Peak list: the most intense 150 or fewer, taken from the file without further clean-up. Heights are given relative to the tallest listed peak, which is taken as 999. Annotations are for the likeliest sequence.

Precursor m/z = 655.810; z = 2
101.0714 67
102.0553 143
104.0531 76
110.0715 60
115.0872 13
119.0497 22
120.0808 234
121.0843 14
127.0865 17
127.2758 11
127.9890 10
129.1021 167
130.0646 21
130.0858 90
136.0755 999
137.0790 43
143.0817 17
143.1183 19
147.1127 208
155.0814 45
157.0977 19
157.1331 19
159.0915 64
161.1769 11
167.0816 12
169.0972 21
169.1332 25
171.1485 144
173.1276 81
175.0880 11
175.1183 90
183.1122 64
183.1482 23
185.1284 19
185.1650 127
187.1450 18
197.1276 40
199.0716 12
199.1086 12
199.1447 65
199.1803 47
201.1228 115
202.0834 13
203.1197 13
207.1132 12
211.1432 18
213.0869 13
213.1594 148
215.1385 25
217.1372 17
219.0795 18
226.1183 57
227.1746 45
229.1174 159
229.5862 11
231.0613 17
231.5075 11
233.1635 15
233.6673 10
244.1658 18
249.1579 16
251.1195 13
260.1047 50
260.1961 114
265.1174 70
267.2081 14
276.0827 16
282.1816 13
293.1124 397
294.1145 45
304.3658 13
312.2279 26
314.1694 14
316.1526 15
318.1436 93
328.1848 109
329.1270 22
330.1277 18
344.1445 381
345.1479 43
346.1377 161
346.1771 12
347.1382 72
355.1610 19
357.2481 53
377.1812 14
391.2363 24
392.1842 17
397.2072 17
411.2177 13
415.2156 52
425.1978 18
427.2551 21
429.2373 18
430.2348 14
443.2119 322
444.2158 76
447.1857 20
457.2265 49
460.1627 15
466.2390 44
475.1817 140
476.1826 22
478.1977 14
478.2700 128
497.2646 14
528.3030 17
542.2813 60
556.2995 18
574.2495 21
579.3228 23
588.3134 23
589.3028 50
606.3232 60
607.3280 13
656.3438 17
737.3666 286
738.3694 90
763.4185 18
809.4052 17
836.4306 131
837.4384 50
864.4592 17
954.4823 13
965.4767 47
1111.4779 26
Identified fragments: 101.0714 (imm. Q), 102.0553 (imm. E), 104.0531 (imm. M), 129.1021 (y1-18), 130.0858 (y1-17), 136.0755 (imm. Y), 137.0790 (imm. Y isotope), 147.1127 (y1), 155.0814 (a2), 260.1961 (y2), 318.1436 (a3), 329.1270 (internal MQS-18), 346.1377 (b3), 347.1382 (internal MQS), 391.2363 (y3), 447.1857 (a4), 475.1817 (b4), 476.1826 (b4 isotope), 478.2700 (y4), 574.2495 (b5), 588.3134 (y5-18), 589.3028 (y5-17), 606.3232 (y5), 607.3280 (y5 isotope), 737.3666 (y6), 738.3694 (y6 isotope), 836.4306 (y7), 837.4384 (y7 isotope), 965.4767 (y8)
Peptide: (-17.03)-QAYEVMQSMIK
Estimated confidence: 0.99
Competing matches: none found
Chemical formula: C57H91N13O18S2
Matched intensity: 44%
Cleavages seen: 8 of 10
Protein: RNA helicase (PCOR1329_LOCUS67239, A0ABN9WKZ6)
Protein positions: 544-554

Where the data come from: Sample from Prorocentrum donghaiense. The sample: material: cells (field phytoplankton); setting: coastal sea, dinoflagellate bloom area; extract: tryptic peptides, high-pH reversed-phase fraction. The protease used was trypsin. Instrument and fragmentation method: Q Exactive HF, HCD.